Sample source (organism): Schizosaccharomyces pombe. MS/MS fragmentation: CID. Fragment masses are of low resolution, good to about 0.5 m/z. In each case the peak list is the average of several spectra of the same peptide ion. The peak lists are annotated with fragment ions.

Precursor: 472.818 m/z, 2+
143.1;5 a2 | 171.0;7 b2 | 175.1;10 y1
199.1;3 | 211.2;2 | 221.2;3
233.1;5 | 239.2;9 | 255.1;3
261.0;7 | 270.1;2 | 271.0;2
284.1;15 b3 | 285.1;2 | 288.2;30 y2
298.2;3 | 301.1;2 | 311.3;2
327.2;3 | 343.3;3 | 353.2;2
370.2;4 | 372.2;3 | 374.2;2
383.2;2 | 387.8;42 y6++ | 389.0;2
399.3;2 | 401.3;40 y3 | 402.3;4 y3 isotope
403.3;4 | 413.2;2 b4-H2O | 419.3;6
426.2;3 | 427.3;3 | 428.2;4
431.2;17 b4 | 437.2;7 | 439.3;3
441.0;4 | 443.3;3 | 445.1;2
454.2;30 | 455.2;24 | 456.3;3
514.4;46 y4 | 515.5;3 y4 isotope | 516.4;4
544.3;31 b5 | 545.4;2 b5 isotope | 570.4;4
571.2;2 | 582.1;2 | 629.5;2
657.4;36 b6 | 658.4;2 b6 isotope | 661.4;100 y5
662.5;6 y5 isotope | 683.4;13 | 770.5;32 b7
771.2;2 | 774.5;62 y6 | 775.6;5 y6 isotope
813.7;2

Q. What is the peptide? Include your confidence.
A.
  GIIFIILR (prob. 0.99)